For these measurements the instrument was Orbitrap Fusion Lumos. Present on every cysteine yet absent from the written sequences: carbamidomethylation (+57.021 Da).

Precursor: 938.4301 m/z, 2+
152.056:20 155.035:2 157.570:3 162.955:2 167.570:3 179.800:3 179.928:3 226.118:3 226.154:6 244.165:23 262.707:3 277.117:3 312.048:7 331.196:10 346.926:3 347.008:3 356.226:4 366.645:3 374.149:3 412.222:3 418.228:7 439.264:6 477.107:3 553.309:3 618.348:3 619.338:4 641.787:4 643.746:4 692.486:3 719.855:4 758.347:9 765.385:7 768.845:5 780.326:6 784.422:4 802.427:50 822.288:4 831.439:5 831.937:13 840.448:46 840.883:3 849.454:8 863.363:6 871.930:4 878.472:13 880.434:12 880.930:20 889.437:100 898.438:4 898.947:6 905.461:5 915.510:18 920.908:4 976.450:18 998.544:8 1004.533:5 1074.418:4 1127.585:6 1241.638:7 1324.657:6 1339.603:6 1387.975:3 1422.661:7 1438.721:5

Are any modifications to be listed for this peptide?
Yes, specifically phosphorylation on T4 and phosphorylation on T7.

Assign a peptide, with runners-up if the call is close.
#1 KINT[Phospho]NET[Phospho]LPSSLSSPK (confidence 0.99)

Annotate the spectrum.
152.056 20 unassigned
155.035 2 unassigned
157.570 3 unassigned
162.955 2 unassigned
167.570 3 unassigned
179.800 3 unassigned
179.928 3 unassigned
226.118 3 unassigned
226.154 6 y2-H2O
244.165 23 y2
262.707 3 unassigned
277.117 3 unassigned
312.048 7 unassigned
331.196 10 y3
346.926 3 unassigned
347.008 3 unassigned
356.226 4 b3
366.645 3 unassigned
374.149 3 unassigned
412.222 3 unassigned
418.228 7 y4
439.264 6 b4-H3PO4
477.107 3 unassigned
553.309 3 b5-H3PO4
618.348 3 y6
619.338 4 unassigned
641.787 4 unassigned
643.746 4 unassigned
692.486 3 unassigned
719.855 4 unassigned
758.347 9 unassigned
765.385 7 unassigned
768.845 5 y14-H3PO4++
780.326 6 b6
784.422 4 y8-H2O
802.427 50 y8
822.288 4 unassigned
831.439 5 unassigned
831.937 13 unassigned
840.448 46 unassigned
840.883 3 unassigned
849.454 8 unassigned
863.363 6 b7-H3PO4
871.930 4 unassigned
878.472 13 unassigned
880.434 12 unassigned
880.930 20 unassigned
889.437 100 p-H3PO4++
898.438 4 unassigned
898.947 6 unassigned
905.461 5 unassigned
915.510 18 y9
920.908 4 unassigned
976.450 18 b8-H3PO4
998.544 8 y10-H3PO4
1004.533 5 unassigned
1074.418 4 b8
1127.585 6 y11-H3PO4
1241.638 7 y12-H3PO4
1324.657 6 unassigned
1339.603 6 y12
1387.975 3 unassigned
1422.661 7 unassigned
1438.721 5 unassigned

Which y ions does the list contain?
y2, y3, y4, y6, y8, y9 and y12.

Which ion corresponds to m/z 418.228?
That peak, m/z 418.228, is y4: the last 4 residues (SSPK), charge 1+.

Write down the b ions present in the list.
b3, b6 and b8.

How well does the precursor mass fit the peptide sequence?
Calculated m/z 938.4287 implies an error of +1.5 ppm.